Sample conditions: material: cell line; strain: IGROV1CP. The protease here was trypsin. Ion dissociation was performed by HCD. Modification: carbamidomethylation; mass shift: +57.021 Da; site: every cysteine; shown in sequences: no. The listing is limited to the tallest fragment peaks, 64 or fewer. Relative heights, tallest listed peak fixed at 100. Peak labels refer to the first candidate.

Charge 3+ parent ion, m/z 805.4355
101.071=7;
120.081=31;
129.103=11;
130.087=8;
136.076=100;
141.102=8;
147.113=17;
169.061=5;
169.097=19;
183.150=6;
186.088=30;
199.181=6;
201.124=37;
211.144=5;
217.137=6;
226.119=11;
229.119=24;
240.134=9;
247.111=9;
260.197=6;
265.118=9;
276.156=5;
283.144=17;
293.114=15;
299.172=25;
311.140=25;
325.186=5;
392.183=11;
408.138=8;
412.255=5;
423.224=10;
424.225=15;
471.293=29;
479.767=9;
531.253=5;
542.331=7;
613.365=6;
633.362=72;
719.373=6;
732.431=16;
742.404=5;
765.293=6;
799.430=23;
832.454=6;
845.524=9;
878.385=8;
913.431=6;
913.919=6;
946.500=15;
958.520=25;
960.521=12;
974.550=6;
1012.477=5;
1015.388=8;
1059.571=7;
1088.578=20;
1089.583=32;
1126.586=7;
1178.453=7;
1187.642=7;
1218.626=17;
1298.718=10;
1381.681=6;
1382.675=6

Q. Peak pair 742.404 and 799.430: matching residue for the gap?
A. They sit 57.026 apart, and that matches glycine (G) (residue mass 57.021).

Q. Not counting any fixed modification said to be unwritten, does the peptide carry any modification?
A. The answer is no.

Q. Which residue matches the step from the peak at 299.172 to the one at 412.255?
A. With a residue mass of 113.084, leucine or isoleucine (L/I) matches the gap of 113.083.

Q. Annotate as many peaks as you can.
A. 120.081 immonium F, 186.088 b2, 471.293 y4, 299.172 b3, 799.430 y8, 147.113 y1, 946.500 y9, 129.103 y1-H2O, 1298.718 y13, 240.134 int(APA), 130.087 y1-NH3, 542.331 y5, 101.071 immonium Q, 1059.571 y10, 613.365 y6, 325.186 int(PQV), 169.061 b2-NH3, 531.253 int(PTFNA), 742.404 y7, 412.255 b4

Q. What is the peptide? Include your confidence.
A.
#1 GQLISSPTFNAPAALFGEAAPQVK, near certain, 99%

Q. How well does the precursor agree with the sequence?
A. Taking 805.4287 as the calculated m/z, the error equals +8.5 ppm.

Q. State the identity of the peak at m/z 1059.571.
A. m/z 1059.571: y10, the last 10 residues (LFGEAAPQVK), charge 1+.

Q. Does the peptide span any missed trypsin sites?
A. No missed sites.

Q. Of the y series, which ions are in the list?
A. y1, y4, y5, y6, y7, y8, y9, y10 and y13.